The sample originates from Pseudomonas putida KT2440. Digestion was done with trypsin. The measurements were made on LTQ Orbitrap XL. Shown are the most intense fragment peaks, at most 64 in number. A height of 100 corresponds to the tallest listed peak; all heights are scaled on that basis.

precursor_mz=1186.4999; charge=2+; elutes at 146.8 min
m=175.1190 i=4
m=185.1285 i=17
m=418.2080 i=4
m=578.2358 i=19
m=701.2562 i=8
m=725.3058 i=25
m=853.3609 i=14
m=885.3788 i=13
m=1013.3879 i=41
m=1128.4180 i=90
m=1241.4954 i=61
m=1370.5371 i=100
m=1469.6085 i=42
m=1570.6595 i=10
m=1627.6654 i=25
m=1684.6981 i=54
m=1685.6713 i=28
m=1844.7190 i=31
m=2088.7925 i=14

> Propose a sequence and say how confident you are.
1. ALVDEC[+57.0215]GGTVEIDC[+57.0215]QFC[+57.0215]NER | confident, 99%

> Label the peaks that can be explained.
175.1190 (y1), 185.1285 (b2), 418.2080 (y3), 578.2358 (y4), 725.3058 (y5), 853.3609 (y6), 885.3788 (b9-H2O), 1013.3879 (y7), 1128.4180 (y8), 1241.4954 (y9), 1370.5371 (y10), 1469.6085 (y11), 1570.6595 (y12), 1627.6654 (y13), 1684.6981 (y14), 1844.7190 (y15), 2088.7925 (y17)

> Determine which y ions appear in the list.
y1, y3, y4, y5, y6, y7, y8, y9, y10, y11, y12, y13, y14, y15 and y17.

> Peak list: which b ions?
b2.

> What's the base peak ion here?
m/z 1370.5371 is y10: the last 10 residues (EIDCQFCNER), charge 1+.